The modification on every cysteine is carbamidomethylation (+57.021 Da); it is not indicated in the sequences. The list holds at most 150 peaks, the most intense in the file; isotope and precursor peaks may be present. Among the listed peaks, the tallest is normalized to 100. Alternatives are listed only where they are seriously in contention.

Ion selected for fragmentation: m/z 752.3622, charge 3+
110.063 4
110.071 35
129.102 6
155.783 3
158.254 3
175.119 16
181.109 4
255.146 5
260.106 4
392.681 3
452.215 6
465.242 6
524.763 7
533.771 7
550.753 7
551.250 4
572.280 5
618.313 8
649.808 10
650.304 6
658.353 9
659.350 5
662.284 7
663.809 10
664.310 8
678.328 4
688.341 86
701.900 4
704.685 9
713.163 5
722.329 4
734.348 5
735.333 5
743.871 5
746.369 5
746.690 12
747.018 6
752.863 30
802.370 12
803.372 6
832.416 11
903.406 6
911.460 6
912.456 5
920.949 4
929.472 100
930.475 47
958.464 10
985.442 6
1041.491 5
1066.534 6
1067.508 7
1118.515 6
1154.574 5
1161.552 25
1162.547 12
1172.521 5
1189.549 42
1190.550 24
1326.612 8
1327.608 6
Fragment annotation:
y1 +R	175.119
y6	658.353
y8 +SS	832.416
y9 +P	929.472
y9++	465.242
y10 +H	1066.534
y10++	533.771
b5	572.280
b7 +TE	802.370
b8++ +T	452.215
b10 +QS	1118.515
b11 +A	1189.549
b12 +H	1326.612
b12++	663.809
y9-H2O	911.460
y10-H2O++	524.763
y20-NH3++	1041.491
b7-H2O++	392.681
b10-H2O++	550.753
b11-NH3	1172.521
a11	1161.552
parent-H2O+++	746.369
parent-NH3+++	746.690
imm H	110.071
b10-H2O++ M+1	551.250
y6 M+1	659.350
b12++ M+1	664.310
parent-NH3+++ M+1	747.018
b7 M+1	803.372
y9-H2O M+1	912.456
y9 M+1	930.475
a11 M+1	1162.547
b11 M+1	1190.550
b12 M+1	1327.608
Rank 1: RATNETETQSAHPSSPLASDR
Confidence: fairly confident, 90%
Close rivals: nothing close
Error: +3.3 ppm
Share of listed intensity explained: 65%
Bonds covered: 9 of 20
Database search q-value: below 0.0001

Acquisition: Sample: Toxoplasma gondii ME49. Sample details: strain: ME49; extract: in-gel tryptic digest. Digestion was done with trypsin. The peptides were measured on Orbitrap Eclipse.